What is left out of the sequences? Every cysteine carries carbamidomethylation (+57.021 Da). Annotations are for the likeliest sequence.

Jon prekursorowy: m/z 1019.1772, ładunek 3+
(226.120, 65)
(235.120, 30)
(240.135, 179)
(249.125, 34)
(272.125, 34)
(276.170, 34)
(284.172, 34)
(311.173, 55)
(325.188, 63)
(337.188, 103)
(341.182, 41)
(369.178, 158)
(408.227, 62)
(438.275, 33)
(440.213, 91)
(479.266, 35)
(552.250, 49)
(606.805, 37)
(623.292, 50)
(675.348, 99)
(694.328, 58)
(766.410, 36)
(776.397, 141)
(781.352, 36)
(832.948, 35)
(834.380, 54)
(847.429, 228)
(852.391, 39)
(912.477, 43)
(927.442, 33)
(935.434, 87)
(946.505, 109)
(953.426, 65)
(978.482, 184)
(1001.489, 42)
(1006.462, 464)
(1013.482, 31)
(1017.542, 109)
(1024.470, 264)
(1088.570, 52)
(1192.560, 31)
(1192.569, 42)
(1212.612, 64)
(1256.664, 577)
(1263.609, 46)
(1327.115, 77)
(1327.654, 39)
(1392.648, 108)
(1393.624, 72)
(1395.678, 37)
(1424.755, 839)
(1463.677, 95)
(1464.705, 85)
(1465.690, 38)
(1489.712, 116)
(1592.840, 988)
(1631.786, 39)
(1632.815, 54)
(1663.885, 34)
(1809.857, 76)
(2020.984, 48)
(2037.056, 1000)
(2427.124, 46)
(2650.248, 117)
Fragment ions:
675.348	y7
776.397	y8
847.429	y9
946.505	y10
1017.542	y11
1088.570	y12
1256.664	y14
1424.755	y16
1592.840	y18
1663.885	y19
552.250	b5
694.328	b7
781.352	b8
852.391	b9
953.426	b10
1024.470	b11
1192.560	b13
1263.609	b14
1392.648	b15
1463.677	b16
1631.786	b18
834.380	b9-H2O
935.434	b10-H2O
1006.462	b11-H2O
623.292	b14-H2O²⁺
2020.984	b23-H2O
1013.482	precursor-NH3³⁺
240.135	internal-APA
272.125	internal-AAE
311.173	internal-APAA
337.188	internal-APAP
341.182	internal-ATAP
369.178	internal-PAAE
408.227	internal-PAPAA
440.213	internal-PAAEA
479.266	internal-PAPAAA
Candidate: EDVHAAASATAPAAEAPAPAPAAAVATGGSEAVR (99%)
Mods: none
Molecular formula: C129H207N39O47
Matched intensity: 68%
Bond coverage: 18 of 33
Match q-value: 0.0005
Residues the ladder does not order: E1-A5, P12-A13, P17-A18, P19-A20, P21-A22, G28-R34

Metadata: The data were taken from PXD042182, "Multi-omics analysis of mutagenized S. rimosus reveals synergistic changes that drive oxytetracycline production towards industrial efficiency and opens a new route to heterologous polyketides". Derived from Streptomyces rimosus subsp. rimosus. Sample details: material: cells. Enzyme: trypsin. Which instrument? Q Exactive HF. Fragments with a clear isotope pattern were recalculated as singly charged ions.